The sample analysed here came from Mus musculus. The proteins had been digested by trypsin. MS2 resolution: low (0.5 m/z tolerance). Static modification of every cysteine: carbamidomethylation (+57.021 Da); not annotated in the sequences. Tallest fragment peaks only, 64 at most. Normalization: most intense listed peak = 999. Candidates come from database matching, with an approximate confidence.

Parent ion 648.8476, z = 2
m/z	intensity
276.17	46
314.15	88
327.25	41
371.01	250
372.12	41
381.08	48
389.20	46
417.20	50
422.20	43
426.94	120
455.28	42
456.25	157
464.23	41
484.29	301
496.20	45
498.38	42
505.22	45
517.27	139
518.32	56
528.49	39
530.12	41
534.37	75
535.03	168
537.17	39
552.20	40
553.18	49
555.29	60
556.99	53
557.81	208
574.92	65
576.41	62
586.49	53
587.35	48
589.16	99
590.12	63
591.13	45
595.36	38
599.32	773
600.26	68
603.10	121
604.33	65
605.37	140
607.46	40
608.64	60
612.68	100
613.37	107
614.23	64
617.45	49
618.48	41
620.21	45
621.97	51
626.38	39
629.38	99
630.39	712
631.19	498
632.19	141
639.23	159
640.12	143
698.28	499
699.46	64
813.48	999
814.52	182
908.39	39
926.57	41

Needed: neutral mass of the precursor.
1295.681 Da, obtained as 2 × (m/z − 1.00728).

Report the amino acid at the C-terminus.
That is lysine (K).

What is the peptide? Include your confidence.
(-17.03)-QAMGLDVPIIEK, secure, 99%

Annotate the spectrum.
276.17 y2+
314.15 b3+
371.01 b4+
389.20 y3+
456.25 a5+
484.29 b5+
557.81 y10++
599.32 y5+ or b6+
698.28 b7+ or y6+
813.48 y7+
814.52 y7+ 13C
908.39 b9+
926.57 y8+

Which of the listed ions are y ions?
y2, y3, y7, y8 and y10.

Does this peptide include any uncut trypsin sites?
No, none.

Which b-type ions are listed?
b3, b4, b5 and b9.